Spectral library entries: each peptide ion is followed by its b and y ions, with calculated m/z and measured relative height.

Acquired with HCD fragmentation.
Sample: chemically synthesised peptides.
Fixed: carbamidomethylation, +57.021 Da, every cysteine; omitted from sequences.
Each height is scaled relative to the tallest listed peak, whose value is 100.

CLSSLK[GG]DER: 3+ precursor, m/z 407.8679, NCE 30
175.119 <25> y1
274.122 <26> b2
304.162 <100> y2
331.167 <6> y4 2+
361.154 <14> b3
387.709 <6> y5 2+
419.188 <91> y3
431.225 <3> y6 2+
448.186 <7> b4
531.283 <5> y8 2+
561.270 <5> b5
661.326 <28> y4
774.410 <9> y5
861.442 <4> y6
948.474 <3> y7

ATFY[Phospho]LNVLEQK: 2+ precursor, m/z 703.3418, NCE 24
147.113 <8> y1
173.092 <9> b2
275.171 <8> y2
320.160 <1> b3
404.214 <16> y3
517.298 <25> y4
563.190 <11> b4
616.366 <10> y5
617.299 <100> y9 2+
667.823 <22> y10 2+
676.274 <6> b5
730.409 <24> y6
790.317 <4> b6
843.493 <26> y7
889.386 <11> b7
1002.470 <4> b8
1086.523 <27> y8
1131.512 <4> b9
1233.592 <19> y9
1259.571 <1> b10

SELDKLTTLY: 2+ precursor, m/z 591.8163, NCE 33
182.081 <100> y1
217.082 <75> b2
295.165 <26> y2
330.166 <9> b3
427.237 <3> y7 2+
445.193 <11> b4
497.261 <3> y4
573.288 <9> b5
610.345 <14> y5
686.372 <30> b6
738.440 <3> y6
787.420 <19> b7
853.467 <21> y7
888.467 <44> b8
966.551 <24> y8
1001.551 <15> b9

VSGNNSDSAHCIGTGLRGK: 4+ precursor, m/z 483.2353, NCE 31
147.113 <16> y1
187.108 <37> b2
204.134 <4> y2
265.674 <7> y5 2+
316.198 <6> y6 2+
344.709 <10> y7 2+
360.235 <4> y3
366.866 <4> y10 3+
419.556 <6> y12 3+
457.898 <6> y13 3+
472.215 <4> b5
473.319 <8> y4
481.266 <21> y9 2+
486.909 <5> y14 3+
524.923 <5> y15 3+
530.341 <31> y5
549.795 <31> y10 2+
559.247 <5> b6
562.937 <4> y16 3+
576.269 <23> b17 3+
581.945 <9> y17 3+
585.314 <27> y11 2+
610.955 <16> y18 3+
628.830 <65> y12 2+
631.389 <18> y6
686.344 <70> y13 2+
688.410 <73> y7
729.860 <100> y14 2+
786.881 <96> y15 2+
801.494 <20> y8
843.902 <18> y16 2+
863.900 <12> b17 2+
872.413 <12> y17 2+
961.525 <29> y9
1098.584 <7> y10

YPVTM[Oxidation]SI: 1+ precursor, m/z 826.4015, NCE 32
219.134 <26> y2
261.123 <100> b2
360.192 <65> b3
366.169 <29> y3
461.239 <58> b4
467.217 <57> y4
608.275 <35> b5
663.338 <83> y6
695.307 <15> b6

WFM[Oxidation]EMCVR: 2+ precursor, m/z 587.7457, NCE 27
175.119 <9> y1
274.187 <3> y2
334.155 <27> b2
421.172 <10> y6 2+
434.218 <12> y3
481.190 <3> b3
494.706 <11> y7 2+
565.258 <9> y4
694.301 <18> y5
841.336 <100> y6
988.405 <41> y7